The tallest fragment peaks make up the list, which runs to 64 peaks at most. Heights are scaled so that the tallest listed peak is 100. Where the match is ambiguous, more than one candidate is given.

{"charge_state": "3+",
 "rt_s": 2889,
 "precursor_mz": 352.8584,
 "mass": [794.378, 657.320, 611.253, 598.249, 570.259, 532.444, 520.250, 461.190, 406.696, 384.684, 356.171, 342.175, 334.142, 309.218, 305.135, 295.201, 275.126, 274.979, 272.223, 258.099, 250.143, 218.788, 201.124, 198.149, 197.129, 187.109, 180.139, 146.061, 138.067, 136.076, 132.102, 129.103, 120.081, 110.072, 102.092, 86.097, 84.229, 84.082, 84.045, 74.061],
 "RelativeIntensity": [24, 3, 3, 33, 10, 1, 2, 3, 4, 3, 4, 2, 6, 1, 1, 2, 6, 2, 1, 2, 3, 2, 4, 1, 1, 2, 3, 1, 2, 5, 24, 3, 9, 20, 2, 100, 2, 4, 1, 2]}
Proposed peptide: HHEGHLTLL, very strong, 99%
Modified residues: none | Chemical formula: C47H73N15O13 | Precursor mass error: +2.0 ppm | Share of listed intensity explained: 73% | Cleavages seen: 6 of 8 | Taxon: Homo sapiens | Order taken from the database: E3-G4
Fragment annotation:
- imm. T, 74.061
- imm. E-H2O, 84.045
- imm. L/I, 86.097
- imm. H, 110.072
- y1, 132.102
- b2 2+, 138.067
- b2, 275.126
- b6 2+, 356.171
- b7 2+, 406.696
- b4, 461.190
- b5, 598.249
- b7-H2O, 794.378

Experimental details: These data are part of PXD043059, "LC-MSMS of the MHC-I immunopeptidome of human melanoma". The sample under study is from Homo sapiens. Recorded for this sample: extract: MHC class I immunoprecipitated peptides. Measurement was carried out with no protease digestion. Run on orbitrap.